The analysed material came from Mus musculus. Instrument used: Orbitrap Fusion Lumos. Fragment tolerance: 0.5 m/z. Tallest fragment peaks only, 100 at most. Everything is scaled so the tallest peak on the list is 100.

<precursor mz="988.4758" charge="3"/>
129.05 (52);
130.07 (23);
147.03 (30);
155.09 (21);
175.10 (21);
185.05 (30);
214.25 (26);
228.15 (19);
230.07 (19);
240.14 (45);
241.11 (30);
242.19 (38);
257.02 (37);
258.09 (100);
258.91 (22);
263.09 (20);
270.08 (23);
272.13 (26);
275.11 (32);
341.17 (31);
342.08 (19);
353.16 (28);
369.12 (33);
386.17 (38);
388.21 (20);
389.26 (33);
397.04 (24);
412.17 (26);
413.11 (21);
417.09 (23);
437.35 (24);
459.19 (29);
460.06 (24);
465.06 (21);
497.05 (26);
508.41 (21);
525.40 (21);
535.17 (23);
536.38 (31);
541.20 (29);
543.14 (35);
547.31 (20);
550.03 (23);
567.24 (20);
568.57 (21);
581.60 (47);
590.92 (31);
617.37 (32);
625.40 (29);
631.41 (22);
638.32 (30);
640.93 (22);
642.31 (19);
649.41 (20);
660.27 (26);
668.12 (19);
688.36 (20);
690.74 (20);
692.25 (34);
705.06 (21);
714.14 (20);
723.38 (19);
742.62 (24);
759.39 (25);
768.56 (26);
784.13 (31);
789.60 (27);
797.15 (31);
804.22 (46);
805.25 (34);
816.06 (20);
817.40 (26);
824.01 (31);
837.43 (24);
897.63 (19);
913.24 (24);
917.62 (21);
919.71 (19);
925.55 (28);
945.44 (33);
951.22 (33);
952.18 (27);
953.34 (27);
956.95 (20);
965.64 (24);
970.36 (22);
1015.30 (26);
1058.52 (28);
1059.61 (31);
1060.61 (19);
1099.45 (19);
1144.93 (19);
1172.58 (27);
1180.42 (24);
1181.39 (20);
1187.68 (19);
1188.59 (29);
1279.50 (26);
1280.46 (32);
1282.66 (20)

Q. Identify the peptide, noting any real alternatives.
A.
- RMEEEEM[Oxidation]QTVQQEQILQETQALQK (98%)

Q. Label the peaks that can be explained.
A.
- a1+ or y1-H2O+, 129.05
- y1+, 147.03
- y2-H2O+, 257.02
- b2-H2O+, 270.08
- y2+, 275.11
- y3+, 388.21
- a3+, 389.26
- b3+, 417.09
- y4+, 459.19
- b9++, 590.92
- y6+, 688.36
- b12++, 768.56
- b6+, 804.22
- y7+, 817.40
- b13-H2O++, 824.01
- y8+, 945.44
- b7+, 951.22
- b15++, 953.34
- y9+, 1058.52
- y19++, 1144.93
- b9+, 1180.42
- b9+ isotope, 1181.39
- b10+, 1279.50
- y11-NH3+, 1282.66

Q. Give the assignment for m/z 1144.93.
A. The peak at m/z 1144.93 belongs to y19++, i.e. the last 19 residues (EMQTVQQEQILQETQALQK), charge 2+.

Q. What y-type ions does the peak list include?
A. y1, y2, y3, y4, y6, y7, y8, y9 and y19.